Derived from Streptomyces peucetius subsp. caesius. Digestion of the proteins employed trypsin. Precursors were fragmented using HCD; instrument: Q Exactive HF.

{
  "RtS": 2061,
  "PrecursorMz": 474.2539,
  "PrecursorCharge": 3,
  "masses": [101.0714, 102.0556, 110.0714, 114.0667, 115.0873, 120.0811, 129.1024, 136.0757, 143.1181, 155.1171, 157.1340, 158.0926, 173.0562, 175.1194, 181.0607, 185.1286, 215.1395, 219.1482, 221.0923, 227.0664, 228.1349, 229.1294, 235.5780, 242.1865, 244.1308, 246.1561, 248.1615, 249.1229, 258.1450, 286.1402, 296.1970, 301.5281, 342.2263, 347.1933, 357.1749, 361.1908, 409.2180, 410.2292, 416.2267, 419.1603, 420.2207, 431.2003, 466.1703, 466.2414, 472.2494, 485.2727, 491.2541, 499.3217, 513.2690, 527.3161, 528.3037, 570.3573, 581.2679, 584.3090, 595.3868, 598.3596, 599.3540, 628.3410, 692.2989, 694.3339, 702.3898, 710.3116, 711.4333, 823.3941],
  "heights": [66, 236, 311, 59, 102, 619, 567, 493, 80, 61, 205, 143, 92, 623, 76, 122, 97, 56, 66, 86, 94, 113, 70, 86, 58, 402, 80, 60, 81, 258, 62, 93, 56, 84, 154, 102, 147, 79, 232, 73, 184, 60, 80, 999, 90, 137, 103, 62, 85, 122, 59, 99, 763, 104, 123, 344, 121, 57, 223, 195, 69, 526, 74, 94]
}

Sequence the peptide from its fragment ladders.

With m/z 474.2539 and charge 3+, the precursor has a neutral mass of 1419.740 Da.

In the y series, reading runs from the C-terminus and begins at water plus a proton (19.018):
y1 175.1194: +156.1016 = R
y2 246.1561: +71.0367 = A
y3 409.2180: +163.0619 = Y
y4 466.2414: +57.0234 = G
y5 581.2679: +115.0265 = D
y6 710.3116: +129.0437 = E
y7 823.3941: +113.0825 = L/I
MH+ exceeds the last y ion by 597.35, corresponding to a gap that this step does not resolve

The b series goes from the N-terminus, and its starting value is a proton (1.007):
b2 242.1865: +241.1792 = tentatively K + L/I, order unknown
b 527.3161: +285.1296 = tentatively E + R, or V + W, order unknown
b 598.3596: +71.0435 = A
b 711.4333: +113.0737 = L/I

Sequence with mass gaps: [241.1792][285.1296]ALEDGYAR. I and L are not distinguished.

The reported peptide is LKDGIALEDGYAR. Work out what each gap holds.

241.1792: LK, 241.179 by calculation
285.1296: DGI, 285.132 by calculation
Whole peptide: calculated 1419.736 Da, measured 1419.740.

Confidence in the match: 98%
Interpreted peaks: 102.0556 = imm(E) | 136.0757 = imm(Y) | 157.1340 = IA-CO internal | 158.0926 = y1-NH3 | 173.0562 = DG internal | 175.1194 = y1 | 185.1286 = IA internal | 221.0923 = GY internal | 229.1294 = y2-NH3 | 242.1865 = b2 | 244.1308 = KD internal | 246.1561 = y2 | 286.1402 = DGI internal | 357.1749 = DGIA internal | 409.2180 = y3 | 466.2414 = y4 | 499.3217 = a5 | 527.3161 = b5 | 570.3573 = a6 | 581.2679 = y5 | 598.3596 = b6 | 692.2989 = y6-H2O | 710.3116 = y6 | 711.4333 = b7 | 823.3941 = y7